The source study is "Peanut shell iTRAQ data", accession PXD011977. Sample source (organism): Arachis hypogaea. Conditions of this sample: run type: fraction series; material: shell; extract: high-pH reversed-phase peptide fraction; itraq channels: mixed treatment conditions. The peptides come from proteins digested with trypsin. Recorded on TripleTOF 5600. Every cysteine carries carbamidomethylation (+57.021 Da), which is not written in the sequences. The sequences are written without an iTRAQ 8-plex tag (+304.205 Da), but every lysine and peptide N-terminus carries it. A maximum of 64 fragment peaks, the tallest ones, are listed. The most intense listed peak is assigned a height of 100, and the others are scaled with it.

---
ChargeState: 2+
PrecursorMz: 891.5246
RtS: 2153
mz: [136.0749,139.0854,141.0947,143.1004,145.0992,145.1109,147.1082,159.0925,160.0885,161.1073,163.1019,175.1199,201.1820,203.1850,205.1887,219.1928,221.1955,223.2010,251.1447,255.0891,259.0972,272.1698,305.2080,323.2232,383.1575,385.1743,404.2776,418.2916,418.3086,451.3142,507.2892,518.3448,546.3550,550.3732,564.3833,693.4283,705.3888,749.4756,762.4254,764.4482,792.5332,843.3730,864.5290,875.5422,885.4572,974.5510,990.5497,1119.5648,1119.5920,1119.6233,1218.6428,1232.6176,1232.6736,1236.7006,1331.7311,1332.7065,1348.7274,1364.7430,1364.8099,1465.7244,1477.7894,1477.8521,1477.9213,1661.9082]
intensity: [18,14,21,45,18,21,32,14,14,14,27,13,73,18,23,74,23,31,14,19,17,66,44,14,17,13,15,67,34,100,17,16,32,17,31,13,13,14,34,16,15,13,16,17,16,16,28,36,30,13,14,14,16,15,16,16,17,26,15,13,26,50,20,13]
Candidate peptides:
  IQSELDELVK: 0.99
Modified residues: only the fixed ones | Elemental formula: C65[13C]14H136N18[15N]2O25 | Precursor error: -2.8 ppm | Matched intensity: 23% | Bond coverage: 7 of 9 | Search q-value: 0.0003
Identified fragments: {"418.2916": "b1", "451.3142": "y1", "546.3550": "b2", "762.4254": "b4", "990.5497": "b6", "1119.5920": "b7", "1232.6736": "b8", "1236.7006": "y8", "1331.7311": "b9", "1364.7430": "y9"}